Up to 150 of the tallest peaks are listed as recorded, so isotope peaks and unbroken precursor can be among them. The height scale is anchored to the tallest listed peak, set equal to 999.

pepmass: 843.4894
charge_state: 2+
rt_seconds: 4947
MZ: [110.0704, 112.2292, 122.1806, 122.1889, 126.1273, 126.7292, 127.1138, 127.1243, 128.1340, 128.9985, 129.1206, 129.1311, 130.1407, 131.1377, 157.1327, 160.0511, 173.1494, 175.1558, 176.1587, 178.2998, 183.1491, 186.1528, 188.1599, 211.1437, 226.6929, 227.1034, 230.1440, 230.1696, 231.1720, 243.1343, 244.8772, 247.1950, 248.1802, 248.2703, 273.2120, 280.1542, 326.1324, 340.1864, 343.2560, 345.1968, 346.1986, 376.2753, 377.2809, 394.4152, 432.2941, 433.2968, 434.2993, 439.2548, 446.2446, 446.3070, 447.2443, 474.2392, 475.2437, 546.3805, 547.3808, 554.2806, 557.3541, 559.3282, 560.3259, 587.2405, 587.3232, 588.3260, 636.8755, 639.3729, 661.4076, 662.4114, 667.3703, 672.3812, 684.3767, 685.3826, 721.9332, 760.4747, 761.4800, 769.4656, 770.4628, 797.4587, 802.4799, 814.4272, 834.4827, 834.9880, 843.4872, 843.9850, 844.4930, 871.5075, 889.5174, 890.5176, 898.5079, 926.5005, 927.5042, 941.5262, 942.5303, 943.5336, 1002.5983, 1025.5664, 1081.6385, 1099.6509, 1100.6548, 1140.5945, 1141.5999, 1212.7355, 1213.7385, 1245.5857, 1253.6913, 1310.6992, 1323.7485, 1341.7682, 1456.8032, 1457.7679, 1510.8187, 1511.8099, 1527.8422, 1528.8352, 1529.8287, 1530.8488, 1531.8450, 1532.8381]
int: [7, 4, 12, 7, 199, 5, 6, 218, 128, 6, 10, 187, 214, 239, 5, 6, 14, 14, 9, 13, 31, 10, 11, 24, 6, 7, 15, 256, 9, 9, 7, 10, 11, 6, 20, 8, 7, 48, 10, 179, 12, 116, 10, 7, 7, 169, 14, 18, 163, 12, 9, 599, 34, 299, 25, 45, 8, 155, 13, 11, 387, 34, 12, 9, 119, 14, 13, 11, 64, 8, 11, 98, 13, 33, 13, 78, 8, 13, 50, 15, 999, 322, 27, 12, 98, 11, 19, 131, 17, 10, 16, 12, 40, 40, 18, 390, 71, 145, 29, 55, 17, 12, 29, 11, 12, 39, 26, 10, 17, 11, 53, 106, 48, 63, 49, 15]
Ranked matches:
- (tmt)-DELPIEVDLGK(tmt) (0.99)
Modifications: a TMT 6/10/11-plex tag on the N-terminus and a TMT 6/10/11-plex tag on K11
Chemical formula: C70[13C]8H130N14[15N]2O24
Intensity explained: 89%
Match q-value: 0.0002
From protein: E3 ubiquitin-protein transferase RMND5A (RMND5A, Q9H871)
Protein positions: 316-326
Measured neutral mass: 1684.964 Da
Peak identities:
126.1273	tag reporter
127.1243	tag reporter
128.1340	tag reporter
129.1311	tag reporter
130.1407	tag reporter
131.1377	tag reporter
183.1491	LP-CO internal
211.1437	LP internal
230.1696	cleaved tag
231.1720	cleaved tag M+1
243.1343	EL internal
340.1864	ELP internal
345.1968	b1
346.1986	b1 M+1
376.2753	y1
377.2809	y1 M+1
433.2968	y2
434.2993	y2 M+1
439.2548	PIEV internal
446.2446	a2
447.2443	a2 M+1
474.2392	b2
475.2437	b2 M+1
546.3805	y3
547.3808	y3 M+1
554.2806	PIEVD internal
559.3282	a3
587.3232	b3
588.3260	b3 M+1
661.4076	y4
662.4114	y4 M+1
684.3767	b4
685.3826	b4 M+1
760.4747	y5
761.4800	y5 M+1
769.4656	a5
770.4628	a5 M+1
797.4587	b5
834.4827	precursor-H2O++
834.9880	precursor-H2O++ M+1
843.4872	precursor++
843.9850	precursor++ M+1
844.4930	precursor++ M+2
871.5075	y6-H2O
889.5174	y6
890.5176	y6 M+1
898.5079	a6
926.5005	b6
927.5042	b6 M+1
1002.5983	y7
1025.5664	b7
1081.6385	y8-H2O
1099.6509	y8
1100.6548	y8 M+1
1140.5945	b8
1141.5999	b8 M+1
1212.7355	y9
1213.7385	y9 M+1
1253.6913	b9
1310.6992	b10
1341.7682	y10

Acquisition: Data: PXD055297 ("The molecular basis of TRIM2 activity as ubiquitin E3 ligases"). Species listed for the study: Homo sapiens and Mus musculus. The sample: method: TMT isobaric labelling, high pH reversed-phase fractionation, nanoLC-MS/MS DDA; fraction: fraction 10. Peptides were generated by digestion with trypsin. The method of fragmentation was HCD.